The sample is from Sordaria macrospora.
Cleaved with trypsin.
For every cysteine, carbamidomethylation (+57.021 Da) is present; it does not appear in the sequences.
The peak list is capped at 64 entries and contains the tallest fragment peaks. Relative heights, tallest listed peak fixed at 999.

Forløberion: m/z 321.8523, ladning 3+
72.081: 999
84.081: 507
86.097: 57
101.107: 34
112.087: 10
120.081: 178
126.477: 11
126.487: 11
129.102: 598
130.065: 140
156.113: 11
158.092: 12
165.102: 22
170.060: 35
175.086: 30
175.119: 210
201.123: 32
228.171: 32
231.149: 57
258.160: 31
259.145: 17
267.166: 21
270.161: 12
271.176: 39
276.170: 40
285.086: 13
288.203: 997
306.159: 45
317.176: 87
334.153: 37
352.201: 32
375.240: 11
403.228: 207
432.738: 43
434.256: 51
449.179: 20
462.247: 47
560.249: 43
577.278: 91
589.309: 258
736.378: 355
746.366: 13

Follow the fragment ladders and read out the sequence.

The 3+ precursor at m/z 321.8523 corresponds to a neutral mass of 962.535 Da.

Series: y; read from: C-terminus; start: water plus a proton (19.018):
y1 175.119: +156.101 = R
y2 288.203: +113.084 = L/I
y3 403.228: +115.025 = D
y4 589.309: +186.081 = W
y5 736.378: +147.069 = F
Whole peptide (MH+) minus the last y ion: 227.16 = perhaps K + V (order unknown)

b ladder, read from the N-terminal end, beginning with a proton (1.007):
b2 228.171: +227.164 = perhaps K + V (order unknown)
b3 375.240: +147.069 = F

Sequence with mass gaps: {227.164}FWDLR. Read L as L or I.

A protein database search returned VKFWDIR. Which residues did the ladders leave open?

227.164 = VK (calculated 227.163)
Its calculated mass is 962.534 Da, and the precursor gives 962.535.

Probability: 99%
Ion assignments:
y1	175.12
y2	288.20
y3	403.23
y4	589.31
y5	736.38
y6^2	432.74
b2	228.17
b3	375.24
y1-NH3	158.09
y2-NH3	271.18
KF internal	276.17
FW-CO internal	306.16
FW internal	334.15
FWD internal	449.18
KFW internal	462.25
KFWD internal	577.28
imm(V)	72.08
imm(K-NH3)	84.08
imm(L/I)	86.10
imm(K)	101.11
imm(R-NH3)	112.09
imm(F)	120.08